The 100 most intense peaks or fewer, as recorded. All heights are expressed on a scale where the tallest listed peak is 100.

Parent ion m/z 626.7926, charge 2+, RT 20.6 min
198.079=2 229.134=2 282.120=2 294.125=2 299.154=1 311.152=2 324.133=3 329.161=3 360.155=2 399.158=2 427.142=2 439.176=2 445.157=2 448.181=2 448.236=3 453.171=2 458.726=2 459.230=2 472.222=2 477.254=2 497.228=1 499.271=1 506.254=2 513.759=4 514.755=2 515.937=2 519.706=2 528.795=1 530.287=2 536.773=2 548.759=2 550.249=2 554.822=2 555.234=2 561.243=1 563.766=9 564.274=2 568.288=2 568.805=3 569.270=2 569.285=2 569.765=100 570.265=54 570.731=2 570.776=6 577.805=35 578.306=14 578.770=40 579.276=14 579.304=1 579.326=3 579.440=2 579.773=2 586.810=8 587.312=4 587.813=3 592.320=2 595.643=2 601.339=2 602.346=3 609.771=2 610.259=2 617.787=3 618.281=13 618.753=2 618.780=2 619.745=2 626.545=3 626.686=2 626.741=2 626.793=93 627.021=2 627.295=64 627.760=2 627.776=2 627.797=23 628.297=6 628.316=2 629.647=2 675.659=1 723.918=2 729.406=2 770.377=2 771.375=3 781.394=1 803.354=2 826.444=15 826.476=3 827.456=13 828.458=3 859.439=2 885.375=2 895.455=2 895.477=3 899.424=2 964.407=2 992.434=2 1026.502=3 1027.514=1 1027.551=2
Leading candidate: KMS(ph)PQNIGAAR (80%)
Fragment annotation: {"626.79": "precursor^2+", "627.30": "precursor^2+ M+1", "577.81": "precursor-98^2+", "627.80": "precursor^2+ M+2", "826.44": "y8", "578.31": "precursor-98^2+ M+1", "618.28": "precursor-17^2+", "628.30": "precursor^2+ M+3", "513.76": "y10-98^2+", "329.16": "b3-98", "895.48": "y9-98", "448.24": "y9-98^2+", "617.79": "precursor-18^2+", "1026.50": "y10-98", "229.13": "y2-17", "601.34": "y6", "729.41": "y7", "427.14": "b3", "618.78": "precursor-17^2+ M+1", "781.39": "b7-98", "497.23": "y9^2+", "1027.51": "y10-98 M+1"}

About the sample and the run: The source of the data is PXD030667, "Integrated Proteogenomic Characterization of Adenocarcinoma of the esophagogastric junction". The biological material was derived from Homo sapiens. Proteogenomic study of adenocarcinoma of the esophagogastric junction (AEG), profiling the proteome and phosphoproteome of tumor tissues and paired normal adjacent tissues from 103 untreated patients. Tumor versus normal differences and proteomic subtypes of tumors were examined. Digestion protease: trypsin. MS instrument: autoflex.